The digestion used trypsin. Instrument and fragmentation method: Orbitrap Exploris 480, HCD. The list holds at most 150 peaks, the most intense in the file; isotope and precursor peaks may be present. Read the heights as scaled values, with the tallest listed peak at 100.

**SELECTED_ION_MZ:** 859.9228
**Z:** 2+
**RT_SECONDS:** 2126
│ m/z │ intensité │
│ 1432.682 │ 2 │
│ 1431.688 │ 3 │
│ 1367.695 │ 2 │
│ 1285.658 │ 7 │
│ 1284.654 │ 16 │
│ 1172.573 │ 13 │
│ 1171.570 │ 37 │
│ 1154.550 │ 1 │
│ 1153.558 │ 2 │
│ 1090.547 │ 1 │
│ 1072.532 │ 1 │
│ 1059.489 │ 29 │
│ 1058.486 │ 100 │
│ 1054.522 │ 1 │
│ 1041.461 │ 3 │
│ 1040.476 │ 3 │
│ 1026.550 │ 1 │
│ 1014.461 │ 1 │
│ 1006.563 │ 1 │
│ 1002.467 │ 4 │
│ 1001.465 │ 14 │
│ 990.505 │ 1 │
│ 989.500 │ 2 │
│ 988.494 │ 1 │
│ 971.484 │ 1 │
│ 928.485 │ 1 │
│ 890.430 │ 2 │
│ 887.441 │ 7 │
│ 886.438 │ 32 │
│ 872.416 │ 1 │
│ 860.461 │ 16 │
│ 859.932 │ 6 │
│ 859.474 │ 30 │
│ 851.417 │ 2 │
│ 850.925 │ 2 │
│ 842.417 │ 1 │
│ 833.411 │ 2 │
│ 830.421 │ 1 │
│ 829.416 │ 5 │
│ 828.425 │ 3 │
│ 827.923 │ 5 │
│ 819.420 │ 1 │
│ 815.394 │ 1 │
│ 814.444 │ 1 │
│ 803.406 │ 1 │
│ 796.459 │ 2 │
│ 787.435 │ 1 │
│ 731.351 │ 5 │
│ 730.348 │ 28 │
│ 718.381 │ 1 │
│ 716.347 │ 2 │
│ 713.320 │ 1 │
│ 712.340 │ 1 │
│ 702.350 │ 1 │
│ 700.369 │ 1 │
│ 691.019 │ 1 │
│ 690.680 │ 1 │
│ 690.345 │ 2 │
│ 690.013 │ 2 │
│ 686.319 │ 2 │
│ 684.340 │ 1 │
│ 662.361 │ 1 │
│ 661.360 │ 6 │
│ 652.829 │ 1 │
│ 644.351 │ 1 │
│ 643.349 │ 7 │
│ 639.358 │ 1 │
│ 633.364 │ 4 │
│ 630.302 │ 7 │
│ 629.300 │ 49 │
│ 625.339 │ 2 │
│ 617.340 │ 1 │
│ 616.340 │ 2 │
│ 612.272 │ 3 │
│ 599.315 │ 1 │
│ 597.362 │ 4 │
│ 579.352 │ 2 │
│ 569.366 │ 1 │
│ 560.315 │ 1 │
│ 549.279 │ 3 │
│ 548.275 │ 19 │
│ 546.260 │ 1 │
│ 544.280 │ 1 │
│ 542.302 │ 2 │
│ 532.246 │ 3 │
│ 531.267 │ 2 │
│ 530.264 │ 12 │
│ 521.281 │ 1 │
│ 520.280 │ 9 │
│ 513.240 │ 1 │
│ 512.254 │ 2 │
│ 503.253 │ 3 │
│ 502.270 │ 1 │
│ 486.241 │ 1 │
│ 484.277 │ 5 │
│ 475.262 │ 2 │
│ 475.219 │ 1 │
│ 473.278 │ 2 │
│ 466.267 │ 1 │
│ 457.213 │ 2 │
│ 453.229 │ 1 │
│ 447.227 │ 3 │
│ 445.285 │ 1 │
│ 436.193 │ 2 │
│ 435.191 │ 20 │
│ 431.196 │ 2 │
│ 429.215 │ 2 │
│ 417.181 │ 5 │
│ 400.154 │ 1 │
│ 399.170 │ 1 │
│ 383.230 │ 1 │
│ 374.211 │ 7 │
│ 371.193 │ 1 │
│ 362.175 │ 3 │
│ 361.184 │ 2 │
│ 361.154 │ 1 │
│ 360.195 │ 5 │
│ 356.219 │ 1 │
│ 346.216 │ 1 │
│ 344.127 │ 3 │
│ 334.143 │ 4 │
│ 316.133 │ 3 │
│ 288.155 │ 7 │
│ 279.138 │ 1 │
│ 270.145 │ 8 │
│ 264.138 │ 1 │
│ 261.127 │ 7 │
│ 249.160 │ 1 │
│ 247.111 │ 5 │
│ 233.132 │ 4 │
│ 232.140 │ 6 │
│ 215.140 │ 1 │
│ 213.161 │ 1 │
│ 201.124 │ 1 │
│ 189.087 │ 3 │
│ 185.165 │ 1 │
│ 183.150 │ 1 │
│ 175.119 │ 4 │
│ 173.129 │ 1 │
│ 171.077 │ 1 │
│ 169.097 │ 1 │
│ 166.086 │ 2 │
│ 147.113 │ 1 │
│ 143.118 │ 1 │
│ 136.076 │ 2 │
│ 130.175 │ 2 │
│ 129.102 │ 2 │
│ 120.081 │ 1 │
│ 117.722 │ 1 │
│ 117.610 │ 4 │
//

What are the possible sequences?
TSVM(ox)LIGDGVTPGNEGR
How sure: 0.99

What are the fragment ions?
y1+ 175.119, y2+ 232.140, y3+ 361.184, y5+ 532.246, y6+ 629.300, y7+ 730.348, y8+ 829.416, y9+ 886.438, y10+ 1001.465, y11+ 1058.486, y12+ 1171.570, y13+ 1284.654, y14+ 1431.688, y14++ 716.347, b2+ 189.087, b3+ 288.155, b4+ 435.191, b5+ 548.275, b6+ 661.360, b7+ 718.381, b8+ 833.411, b9+ 890.430, b10+ 989.500, b11+ 1090.547, y4-H2O+ 457.213, y6-NH3+ 612.272, y7-H2O+ 712.340, y7-NH3+ 713.320, y11-H2O+ 1040.476, y11-NH3+ 1041.461, y12-H2O+ 1153.558, y14-CH4SO+ 1367.695, b2-H2O+ 171.077, b3-H2O+ 270.145, b4-CH4SO+ 371.193, b4-H2O+ 417.181, b5-CH4SO+ 484.277, b5-H2O+ 530.264, b6-CH4SO+ 597.362, b6-H2O+ 643.349, b7-H2O+ 700.369, b8-H2O+ 815.394, b9-H2O+ 872.416, b10-H2O+ 971.484, b11-CH4SO+ 1026.550, b11-H2O+ 1072.532, a5+ 520.280, a6+ 633.364, p-CH4SO++ 827.923, p-H2O++ 850.925, int. VT-CO 173.129, int. VT 201.124, int. M(ox)L-CO 233.132, int. VM(ox) 247.111, int. M(ox)L 261.127, int. SVM(ox)-H2O 316.133, int. SVM(ox) 334.143, int. VM(ox)L 360.195, int. M(ox)LI 374.211, int. SVM(ox)L 447.227, int. VM(ox)LI 473.278, b4+ isotope 436.193, a5+ isotope 521.281, b5-H2O+ isotope 531.267, b5+ isotope 549.279, y6+ isotope 630.302, b6-H2O+ isotope 644.351, b6+ isotope 662.361, y7+ isotope 731.351, p-CH4SO++ isotope 828.425, y8+ isotope 830.421, y9+ isotope 887.441, b10+ isotope 990.505, y10+ isotope 1002.467, y11+ isotope 1059.489, y12+ isotope 1172.573, y13+ isotope 1285.658, y14+ isotope 1432.682